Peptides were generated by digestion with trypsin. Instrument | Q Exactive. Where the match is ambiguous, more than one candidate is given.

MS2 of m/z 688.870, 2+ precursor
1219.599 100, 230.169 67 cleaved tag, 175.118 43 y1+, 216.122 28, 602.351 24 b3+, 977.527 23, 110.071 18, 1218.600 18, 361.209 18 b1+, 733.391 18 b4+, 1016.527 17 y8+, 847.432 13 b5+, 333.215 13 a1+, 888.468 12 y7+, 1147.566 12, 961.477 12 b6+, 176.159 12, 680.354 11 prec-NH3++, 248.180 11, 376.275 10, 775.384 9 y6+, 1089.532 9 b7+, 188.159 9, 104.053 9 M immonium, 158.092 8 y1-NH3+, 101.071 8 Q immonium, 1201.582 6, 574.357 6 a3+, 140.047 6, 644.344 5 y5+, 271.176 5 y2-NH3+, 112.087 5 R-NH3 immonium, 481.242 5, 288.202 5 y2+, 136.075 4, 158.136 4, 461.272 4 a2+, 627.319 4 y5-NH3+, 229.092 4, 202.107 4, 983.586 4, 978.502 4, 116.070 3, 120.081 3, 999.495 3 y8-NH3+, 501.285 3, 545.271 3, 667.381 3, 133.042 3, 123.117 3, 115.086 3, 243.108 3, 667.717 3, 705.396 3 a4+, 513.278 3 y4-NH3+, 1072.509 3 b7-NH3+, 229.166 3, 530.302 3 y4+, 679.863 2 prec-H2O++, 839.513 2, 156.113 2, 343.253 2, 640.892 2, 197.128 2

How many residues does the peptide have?
9 residues.

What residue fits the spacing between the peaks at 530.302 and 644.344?
The residue matching the gap of 114.042 is asparagine (N), residue mass 114.043.

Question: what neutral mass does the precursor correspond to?
Take the m/z, subtract 1.00728, multiply what remains by 2, and you get 1375.725 Da.

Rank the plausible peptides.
{"(+229.16)-MQLMNNQLR": "99%"}

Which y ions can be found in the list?
y1, y2, y4, y5, y6, y7 and y8.

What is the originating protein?
EF-hand domain-containing protein (NEMVEDRAFT_v1g247005, A7SRU9), residues 66 to 74.

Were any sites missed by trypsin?
None.